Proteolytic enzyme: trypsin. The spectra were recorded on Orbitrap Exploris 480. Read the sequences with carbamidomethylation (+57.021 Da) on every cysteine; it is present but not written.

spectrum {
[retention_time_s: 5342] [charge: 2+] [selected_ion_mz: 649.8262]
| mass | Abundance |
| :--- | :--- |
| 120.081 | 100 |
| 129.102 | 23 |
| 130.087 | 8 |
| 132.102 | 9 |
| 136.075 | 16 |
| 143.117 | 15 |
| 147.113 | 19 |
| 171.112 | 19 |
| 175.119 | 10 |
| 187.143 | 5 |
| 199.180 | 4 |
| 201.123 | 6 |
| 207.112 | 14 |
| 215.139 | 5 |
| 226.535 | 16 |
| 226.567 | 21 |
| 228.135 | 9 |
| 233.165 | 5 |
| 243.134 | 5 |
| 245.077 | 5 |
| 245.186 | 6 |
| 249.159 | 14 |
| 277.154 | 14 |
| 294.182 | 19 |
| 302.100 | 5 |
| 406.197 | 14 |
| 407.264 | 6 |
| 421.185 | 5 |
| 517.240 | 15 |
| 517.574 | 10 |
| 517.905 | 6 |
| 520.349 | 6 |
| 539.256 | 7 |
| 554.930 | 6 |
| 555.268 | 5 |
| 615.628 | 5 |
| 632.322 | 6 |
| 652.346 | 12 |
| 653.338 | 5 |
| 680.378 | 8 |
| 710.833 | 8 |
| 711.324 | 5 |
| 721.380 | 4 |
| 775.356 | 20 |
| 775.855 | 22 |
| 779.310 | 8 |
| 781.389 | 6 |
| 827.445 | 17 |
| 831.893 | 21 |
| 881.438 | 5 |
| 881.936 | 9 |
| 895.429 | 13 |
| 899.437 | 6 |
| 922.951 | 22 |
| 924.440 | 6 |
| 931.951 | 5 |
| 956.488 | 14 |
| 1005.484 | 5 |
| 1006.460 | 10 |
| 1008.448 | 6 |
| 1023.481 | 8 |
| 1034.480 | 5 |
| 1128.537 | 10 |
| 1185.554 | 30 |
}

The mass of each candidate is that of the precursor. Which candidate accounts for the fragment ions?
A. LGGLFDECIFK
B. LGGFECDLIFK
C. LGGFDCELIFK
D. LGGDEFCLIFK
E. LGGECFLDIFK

LGGDEFCLIFK, candidate D.

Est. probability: 99%
Interpreted peaks:
147.11 → y1
294.18 → y2
407.26 → y3
520.35 → y4
680.38 → y5
827.45 → y6
956.49 → y7
1128.54 → y9
1185.55 → y10
171.11 → b2
228.14 → b3
779.31 → b7
1005.48 → b9
129.10 → y1-H2O
130.09 → y1-NH3
277.15 → y2-NH3
143.12 → a2
245.08 → int(DE)
302.10 → int(GDE)
120.08 → F immonium